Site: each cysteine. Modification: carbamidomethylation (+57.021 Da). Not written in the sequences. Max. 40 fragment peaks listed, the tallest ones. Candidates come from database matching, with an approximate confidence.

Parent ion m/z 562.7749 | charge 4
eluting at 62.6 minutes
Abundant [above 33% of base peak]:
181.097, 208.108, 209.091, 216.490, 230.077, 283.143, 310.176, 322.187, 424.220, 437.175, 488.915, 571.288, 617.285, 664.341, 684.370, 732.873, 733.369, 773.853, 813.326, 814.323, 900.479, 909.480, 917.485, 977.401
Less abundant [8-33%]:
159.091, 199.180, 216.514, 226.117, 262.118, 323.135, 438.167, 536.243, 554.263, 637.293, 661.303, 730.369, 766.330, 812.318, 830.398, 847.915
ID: QPNDVTEHFRDPQIFNYK
Assignment confidence: 99%
Formula: C101H146N28O31; Calculated mass: 2247.0709 Da; Error: -0.2 ppm; Cleavages seen: 9 of 17; Species: Streptococcus mutans; Measured neutral mass: 2247.070 Da; Residues the ladder does not order: Q1-P2, N3-V5, T6-E7, F9-D11, P12-Q13, Y17-K18
Peaks accounted for: 208.11 [b2-H2O] | 209.09 [b2-NH3] | 226.12 [b2] | 230.08 [internal-ND] | 262.12 [internal-FN] | 310.18 [y2] | 323.14 [b3-NH3] | 424.22 [y3] | 437.18 [b4-H2O] | 438.17 [b4-NH3] | 488.92 [y11(3+)] | 536.24 [b5-H2O] | 554.26 [b5] | 571.29 [y4] | 637.29 [b6-H2O] | 661.30 [b11-H2O(2+)] | 664.34 [y10(2+)] | 684.37 [y5] | 732.87 [y11(2+)] | 733.37 [y11(2+) isotope] | 766.33 [b7-H2O] | 773.85 [b13-H2O(2+)] | 830.40 [b14-H2O(2+)] | 847.92 [y13(2+)] | 909.48 [y7]

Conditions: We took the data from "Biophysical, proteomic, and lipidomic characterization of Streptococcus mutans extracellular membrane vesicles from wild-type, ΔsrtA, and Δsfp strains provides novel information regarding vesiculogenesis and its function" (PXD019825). The sample analysed here came from Streptococcus mutans serotype C. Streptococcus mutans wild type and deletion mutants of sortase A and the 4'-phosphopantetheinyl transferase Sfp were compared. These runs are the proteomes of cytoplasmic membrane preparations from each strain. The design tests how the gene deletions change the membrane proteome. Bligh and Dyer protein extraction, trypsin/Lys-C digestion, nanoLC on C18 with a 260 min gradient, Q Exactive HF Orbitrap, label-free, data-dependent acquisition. Cleaved with trypsin. Measured on Q Exactive HF.